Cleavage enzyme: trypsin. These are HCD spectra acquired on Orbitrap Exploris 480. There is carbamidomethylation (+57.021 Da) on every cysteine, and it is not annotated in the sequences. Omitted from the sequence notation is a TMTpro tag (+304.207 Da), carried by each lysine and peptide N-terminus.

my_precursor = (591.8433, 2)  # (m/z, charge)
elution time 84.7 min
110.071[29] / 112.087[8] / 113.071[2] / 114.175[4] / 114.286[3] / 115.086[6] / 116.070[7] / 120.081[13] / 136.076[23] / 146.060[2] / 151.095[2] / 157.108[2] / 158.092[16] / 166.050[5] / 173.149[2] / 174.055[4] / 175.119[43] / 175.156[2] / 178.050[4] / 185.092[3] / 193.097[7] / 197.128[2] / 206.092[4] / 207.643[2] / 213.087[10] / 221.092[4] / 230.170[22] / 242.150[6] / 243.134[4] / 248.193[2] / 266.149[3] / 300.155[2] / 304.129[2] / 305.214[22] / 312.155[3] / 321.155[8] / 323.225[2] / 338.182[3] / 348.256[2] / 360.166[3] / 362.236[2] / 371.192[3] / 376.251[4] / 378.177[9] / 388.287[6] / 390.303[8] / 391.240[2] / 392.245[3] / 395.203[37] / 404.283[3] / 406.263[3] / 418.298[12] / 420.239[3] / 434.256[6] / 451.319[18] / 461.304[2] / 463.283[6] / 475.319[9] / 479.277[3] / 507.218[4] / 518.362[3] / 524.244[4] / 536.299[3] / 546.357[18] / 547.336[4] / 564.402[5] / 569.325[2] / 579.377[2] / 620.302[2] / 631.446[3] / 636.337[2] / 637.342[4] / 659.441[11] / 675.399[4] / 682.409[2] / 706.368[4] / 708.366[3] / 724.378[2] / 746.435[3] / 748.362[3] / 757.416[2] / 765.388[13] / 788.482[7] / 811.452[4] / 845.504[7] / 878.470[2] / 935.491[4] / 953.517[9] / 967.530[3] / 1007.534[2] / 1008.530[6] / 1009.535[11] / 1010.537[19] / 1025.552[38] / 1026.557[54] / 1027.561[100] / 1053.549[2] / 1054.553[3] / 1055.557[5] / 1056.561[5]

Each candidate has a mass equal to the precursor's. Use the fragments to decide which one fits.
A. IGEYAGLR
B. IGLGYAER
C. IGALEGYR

IGALEGYR, option C. Ion types: b and y; matched: 5 for A, 5 for B and 12 for C.

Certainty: high, 99%
Assignments: 112.087 is R-NH3 immonium, 136.076 is Y immonium, 157.108 is y1-H2O, 158.092 is y1-NH3, 175.119 is y1, 242.150 is GAL internal, 300.155 is LEG internal, 305.214 is tag ion, 321.155 is y2-NH3, 338.182 is y2, 371.192 is GALE internal, 378.177 is y3-NH3, 390.303 is a1, 395.203 is y3, 418.298 is b1, 475.319 is b2, 507.218 is y4-NH3, 518.362 is a3, 524.244 is y4, 546.357 is b3, 620.302 is y5-NH3, 631.446 is a4, 659.441 is b4, 708.366 is y6, 748.362 is y7-NH3, 765.388 is y7, 788.482 is b5, 845.504 is b6